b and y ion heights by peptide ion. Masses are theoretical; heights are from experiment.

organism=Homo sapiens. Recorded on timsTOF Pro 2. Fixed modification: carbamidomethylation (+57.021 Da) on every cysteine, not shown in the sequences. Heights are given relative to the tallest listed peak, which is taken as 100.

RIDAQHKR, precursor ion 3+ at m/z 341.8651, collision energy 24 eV
#1 [754.395,21%] [y6+]
#2 [721.374,32%] [b6+]
#3 [584.315,29%] [b5+]
#4 [568.331,53%] [y4+]
#5 [456.257,50%] [b4+]
#6 [440.273,25%] [y3+]
#7 [385.219,42%] [b3+]
#8 [377.701,47%] [y6++]
#9 [320.188,57%] [y5++]
#10 [303.214,100%] [y2+]

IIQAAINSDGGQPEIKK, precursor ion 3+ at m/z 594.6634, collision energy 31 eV
#1 [1427.749,17%] [y14+]
#2 [1356.712,19%] [y13+]
#3 [1285.675,26%] [y12+]
#4 [1172.591,14%] [y11+]
#5 [1058.548,4%] [y10+]
#6 [971.516,17%] [y9+]
#7 [856.489,32%] [y8+]
#8 [799.467,22%] [y7+]
#9 [778.407,44%] [y15++]
#10 [742.446,12%] [y6+]
#11 [724.435,20%] [b7+]
#12 [714.378,30%] [y14++]
#13 [678.859,100%] [y13++]
#14 [643.341,29%] [y12++]
#15 [614.387,45%] [y5+]
#16 [610.392,21%] [b6+]
#17 [586.799,33%] [y11++]
#18 [497.308,23%] [b5+]
#19 [426.271,23%] [b4+]
#20 [388.292,24%] [y3+]
#21 [355.234,33%] [b3+]
#22 [275.208,29%] [y2+]
#23 [227.175,26%] [b2+]

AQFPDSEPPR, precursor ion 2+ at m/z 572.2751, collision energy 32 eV
#1 [1072.506,21%] [y9+]
#2 [944.447,12%] [y8+]
#3 [797.379,100%] [y7+]
#4 [700.326,69%] [y6+]
#5 [585.299,53%] [y5+]
#6 [559.251,46%] [b5+]
#7 [369.224,34%] [y3+]
#8 [347.171,57%] [b3+]